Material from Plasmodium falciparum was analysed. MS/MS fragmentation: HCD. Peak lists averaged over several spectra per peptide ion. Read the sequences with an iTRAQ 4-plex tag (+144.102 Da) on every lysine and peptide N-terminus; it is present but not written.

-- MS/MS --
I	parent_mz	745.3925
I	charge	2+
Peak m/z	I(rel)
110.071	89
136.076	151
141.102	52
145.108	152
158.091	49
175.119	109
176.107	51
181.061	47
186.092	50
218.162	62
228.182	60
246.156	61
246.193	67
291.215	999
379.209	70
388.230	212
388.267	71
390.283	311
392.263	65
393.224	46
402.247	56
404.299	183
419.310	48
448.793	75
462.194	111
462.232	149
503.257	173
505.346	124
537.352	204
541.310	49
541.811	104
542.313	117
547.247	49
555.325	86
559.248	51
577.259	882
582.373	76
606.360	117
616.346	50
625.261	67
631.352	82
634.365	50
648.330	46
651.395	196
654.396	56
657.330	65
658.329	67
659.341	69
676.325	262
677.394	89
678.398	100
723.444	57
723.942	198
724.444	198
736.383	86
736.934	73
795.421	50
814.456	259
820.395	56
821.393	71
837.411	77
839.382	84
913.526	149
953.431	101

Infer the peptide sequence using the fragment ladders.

The precursor, m/z 745.3925 with charge state 2+, has neutral mass 1488.770 Da.

y series, read from the C-terminus, beginning at water plus a proton (19.018):
y1 291.215: +272.197 = K(+144.10)
y2 390.283: +99.068 = V
y3 537.352: +147.069 = F
y4 651.395: +114.043 = N
y5 814.456: +163.061 = Y
y6 913.526: +99.070 = V
MH+ - last y ion: 576.25 = a stretch that the mass alone does not identify

From a start of one proton (1.007), the b ions read from the N-terminal end:
b1 246.156: +245.149 = T with the terminal +144.10
b3 462.232: +216.076 = tentatively C + L/I, or D + T, or E + S, order unknown
b4 577.259: +115.027 = D
b5 676.325: +99.066 = V
b6 839.382: +163.057 = Y
b7 953.431: +114.049 = N
Mass difference, last b ion to MH+ minus H2O: 518.34 = a stretch that the mass alone does not identify

Combined: T<216.076>DVYNFVK. These steps give only the mass of each gap.

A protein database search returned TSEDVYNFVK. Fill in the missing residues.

SE accounts for the 216.076 gap (calc. 216.075).
Peptide mass: 1488.770 Da (calculated).

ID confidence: almost certain, 99%
Matched peaks: y1 +K (291.22), y2 +V (390.28), y3 +F (537.35), y4 +N (651.40), y5 +Y (814.46), y6 +V (913.53), b1 +T (246.16), b3 +SE (462.23), b4 +D (577.26), b5 +V (676.33), b6 +Y (839.38), b7 +N (953.43), y4-NH3 (634.37), b4-H2O (559.25), a1 (218.16), a5 (648.33), precursor-H2O^2 (736.38), Imm-Y (136.08), intact tag (145.11)